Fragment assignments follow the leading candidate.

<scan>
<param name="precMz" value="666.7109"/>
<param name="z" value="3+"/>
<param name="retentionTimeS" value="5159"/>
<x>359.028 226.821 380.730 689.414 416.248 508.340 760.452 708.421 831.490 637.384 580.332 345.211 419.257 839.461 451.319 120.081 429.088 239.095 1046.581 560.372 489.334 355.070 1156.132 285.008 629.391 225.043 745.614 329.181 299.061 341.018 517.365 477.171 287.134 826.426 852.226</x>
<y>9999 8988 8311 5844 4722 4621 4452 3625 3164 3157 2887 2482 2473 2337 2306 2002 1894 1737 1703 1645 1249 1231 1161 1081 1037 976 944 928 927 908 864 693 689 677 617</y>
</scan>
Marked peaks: 451.32 [y1] | 508.34 [y2] | 637.38 [y3] | 708.42 [y4] | 489.33 [b2] | 560.37 [b3] | 689.41 [b4] | 760.45 [b5] | 831.49 [b6]
Hits:
1. (+304.21)-AIAEAAAQLM(+15.99)AEGK(+304.21) (99%)
Modified residues: a TMTpro tag on the N-terminus, oxidation on M10 and a TMTpro tag on K14
Calculated monoisotopic mass: 1997.1113 Da
Mass error: -0.2 ppm
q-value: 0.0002
Source protein: Pyruvate, phosphate dikinase (ppdK, Q6MNT6)
Protein positions: 710-723
Protein's organism: Bdellovibrio bacteriovorus
Observed mass: 1997.111 Da

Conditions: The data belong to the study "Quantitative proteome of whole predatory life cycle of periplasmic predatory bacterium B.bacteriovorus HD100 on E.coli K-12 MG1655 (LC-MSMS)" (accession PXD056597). Sample source (organism): Bdellovibrio bacteriovorus HD100. Recorded for this sample: strain: HD100 and K-12 MG1655; material: cell pellet; genotype: wild type; medium: Ca/HEPES buffer. Digestion of the proteins employed trypsin. MS instrument: Orbitrap Fusion Lumos.